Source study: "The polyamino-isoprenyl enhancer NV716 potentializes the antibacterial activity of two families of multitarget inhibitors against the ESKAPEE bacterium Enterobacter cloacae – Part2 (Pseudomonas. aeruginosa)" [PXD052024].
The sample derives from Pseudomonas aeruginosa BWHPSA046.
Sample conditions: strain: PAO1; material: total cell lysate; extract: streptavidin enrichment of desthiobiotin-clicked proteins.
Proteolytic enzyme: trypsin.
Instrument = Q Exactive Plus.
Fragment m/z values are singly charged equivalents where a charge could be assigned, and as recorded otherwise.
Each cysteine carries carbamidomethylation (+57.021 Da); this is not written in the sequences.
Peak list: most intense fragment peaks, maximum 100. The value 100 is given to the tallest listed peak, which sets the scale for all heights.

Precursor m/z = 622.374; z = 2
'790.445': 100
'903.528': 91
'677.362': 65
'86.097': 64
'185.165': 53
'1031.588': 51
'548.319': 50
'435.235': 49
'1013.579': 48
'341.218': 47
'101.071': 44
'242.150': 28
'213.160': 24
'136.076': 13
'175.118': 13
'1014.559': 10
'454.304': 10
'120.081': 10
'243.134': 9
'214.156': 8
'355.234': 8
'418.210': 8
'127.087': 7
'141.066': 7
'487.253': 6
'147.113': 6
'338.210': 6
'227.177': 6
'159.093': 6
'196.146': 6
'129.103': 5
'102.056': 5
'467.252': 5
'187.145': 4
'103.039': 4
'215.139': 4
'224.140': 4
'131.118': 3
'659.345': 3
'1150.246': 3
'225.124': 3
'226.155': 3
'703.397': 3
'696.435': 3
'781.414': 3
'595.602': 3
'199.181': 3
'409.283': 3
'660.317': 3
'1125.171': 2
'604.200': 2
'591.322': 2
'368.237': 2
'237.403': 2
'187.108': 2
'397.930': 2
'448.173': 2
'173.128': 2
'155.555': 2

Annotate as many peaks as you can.
175.118 y1 +R | 435.235 y3 +PY | 548.319 y4 +L | 677.362 y5 +E | 790.445 y6 +L | 903.528 y7 +L | 1031.588 y8 +Q | 213.160 b2 +VL | 341.218 b3 +Q | 454.304 b4 +L | 696.435 b6 +LE | 418.210 y3-NH3 | 659.345 y5-H2O | 1013.579 y8-H2O | 1014.559 y8-NH3 | 185.165 a2 | 199.181 int LL-CO | 214.156 int LQ-CO | 215.139 int LE-CO | 225.124 int LE-H2O | 227.177 int LL | 242.150 int LQ | 243.134 int LE | 355.234 int LQL | 86.097 imm L/I | 101.071 imm Q | 102.056 imm E | 136.076 imm Y

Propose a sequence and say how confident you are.
1) VLQLLELPYR | 0.99

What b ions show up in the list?
b2, b3, b4 and b6.

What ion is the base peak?
The peak at m/z 790.445 is assigned to y6, which represents the last 6 residues (LELPYR), charge 1+.